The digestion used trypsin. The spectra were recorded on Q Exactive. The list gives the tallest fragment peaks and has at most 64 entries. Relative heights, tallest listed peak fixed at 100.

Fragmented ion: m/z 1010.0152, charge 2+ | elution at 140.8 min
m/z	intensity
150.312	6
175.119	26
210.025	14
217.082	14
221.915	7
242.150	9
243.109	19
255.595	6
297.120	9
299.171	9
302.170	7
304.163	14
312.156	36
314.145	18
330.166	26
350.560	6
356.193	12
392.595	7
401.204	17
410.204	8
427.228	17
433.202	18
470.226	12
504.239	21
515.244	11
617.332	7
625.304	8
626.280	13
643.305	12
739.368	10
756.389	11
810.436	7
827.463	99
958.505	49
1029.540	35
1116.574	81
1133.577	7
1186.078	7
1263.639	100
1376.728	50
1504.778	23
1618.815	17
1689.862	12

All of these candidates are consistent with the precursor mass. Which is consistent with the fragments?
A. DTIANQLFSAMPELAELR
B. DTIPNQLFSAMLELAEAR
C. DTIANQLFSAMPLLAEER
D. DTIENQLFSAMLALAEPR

DTIANQLFSAMPLLAEER, listed as C. How many b and y ions match? 16 for A, 4 for B, 20 for C and 5 for D.

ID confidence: 99%
Annotated peaks: 175.119 [y_1] | 217.082 [b_2] | 242.150 [int(QL)] | 243.109 [int(NQ)] | 299.171 [int(IAN)] | 302.170 [a_3] | 304.163 [y_2] | 312.156 [b_3-H2O] | 314.145 [int(ANQ)] | 330.166 [b_3] | 356.193 [int(NQL)] | 401.204 [b_4] | 427.228 [int(IANQ)] | 433.202 [y_3] | 504.239 [y_4] | 515.244 [b_5] | 617.332 [y_5] | 626.280 [b_6-NH3] | 643.305 [b_6] | 739.368 [b_7-NH3] | 756.389 [b_7] | 810.436 [y_7-NH3] | 827.463 [y_7] | 958.505 [y_8] | 1029.540 [y_9] | 1116.574 [y_10] | 1263.639 [y_11] | 1376.728 [y_12] | 1504.778 [y_13] | 1618.815 [y_14] | 1689.862 [y_15]